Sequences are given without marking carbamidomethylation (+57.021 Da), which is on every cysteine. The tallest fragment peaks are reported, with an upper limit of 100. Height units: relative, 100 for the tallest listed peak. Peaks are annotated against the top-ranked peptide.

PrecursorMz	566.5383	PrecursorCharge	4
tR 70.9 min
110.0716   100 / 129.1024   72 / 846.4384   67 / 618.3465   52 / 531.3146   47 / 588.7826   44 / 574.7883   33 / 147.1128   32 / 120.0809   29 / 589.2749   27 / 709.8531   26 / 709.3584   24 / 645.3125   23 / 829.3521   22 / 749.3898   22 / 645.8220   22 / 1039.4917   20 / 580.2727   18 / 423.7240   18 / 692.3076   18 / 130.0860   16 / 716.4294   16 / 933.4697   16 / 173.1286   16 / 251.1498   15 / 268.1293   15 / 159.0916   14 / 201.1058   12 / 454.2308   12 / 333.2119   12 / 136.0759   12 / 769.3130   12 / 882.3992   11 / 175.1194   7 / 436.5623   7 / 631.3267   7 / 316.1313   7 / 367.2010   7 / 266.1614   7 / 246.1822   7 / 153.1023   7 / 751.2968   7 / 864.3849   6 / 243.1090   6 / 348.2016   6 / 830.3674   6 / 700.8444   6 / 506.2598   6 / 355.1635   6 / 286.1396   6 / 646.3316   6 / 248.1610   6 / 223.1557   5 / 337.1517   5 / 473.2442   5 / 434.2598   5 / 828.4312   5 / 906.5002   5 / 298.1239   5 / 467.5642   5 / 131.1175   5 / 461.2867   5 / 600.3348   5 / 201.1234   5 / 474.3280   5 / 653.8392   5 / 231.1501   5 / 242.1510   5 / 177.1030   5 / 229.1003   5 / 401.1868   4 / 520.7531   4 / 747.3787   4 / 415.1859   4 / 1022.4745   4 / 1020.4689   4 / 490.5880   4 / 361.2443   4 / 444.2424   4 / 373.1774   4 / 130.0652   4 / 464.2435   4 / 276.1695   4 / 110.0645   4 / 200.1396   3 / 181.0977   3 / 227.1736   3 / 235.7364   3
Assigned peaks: 110.07 is H immonium, 120.08 is F immonium, 129.10 is y1-H2O+, 130.09 is y1-NH3+, 147.11 is y1+, 159.09 is W immonium, 201.11 is internal PM-CO, 223.16 is internal LH-CO, 229.10 is internal PM, 242.15 is internal LQ, 246.18 is y2+, 251.15 is internal LH, 266.16 is y5++, 268.13 is internal SPT-H2O, 276.17 is b2+, 286.14 is internal SPT, 298.12 is internal PMS-H2O, 316.13 is internal PMS, 333.21 is y3+, 348.20 is internal HPL, 415.19 is b6++, 423.72 is y8++, 434.26 is y4+, 461.29 is internal PLHL, 473.24 is b11+++, 531.31 is y5+, 580.27 is b9-NH3++, 588.78 is b9++, 600.33 is y6-H2O+, 618.35 is y6+, 645.31 is b10++, 692.31 is b5+, 700.84 is b11-NH3++, 709.36 is b11++, 749.39 is y7+, 828.43 is y8-H2O+, 829.35 is b6+, 846.44 is y8+, 1022.47 is b8-NH3+, 1039.49 is b8+
Peptide candidates:
  KFDWDHPLHLQPMSPTSVK (prob. 99%)
PTMs: none
Chemical formula: C104H155N27O28S
Theoretical neutral mass: 2262.1256 Da
Mass error: -0.6 ppm
Matched intensity: 67%
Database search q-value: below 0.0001
Source protein: UDP-glucose 6-dehydrogenase (LOC101263958, A0A3Q7F9B8)
Position in protein: 380-398
Taxon: Solanum lycopersicum
Precursor neutral mass: 2262.124 Da
Stretches of unproven order: K1-F2, D3-D5, P7-L8

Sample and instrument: The sample originates from Solanum lycopersicum. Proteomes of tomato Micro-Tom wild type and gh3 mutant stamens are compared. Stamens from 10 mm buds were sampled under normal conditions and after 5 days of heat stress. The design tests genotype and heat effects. Recorded for this sample: strain: Micro-Tom; material: stamens from 10 mm floral buds. Proteolysis was carried out with trypsin. Acquisition instrument: Q Exactive.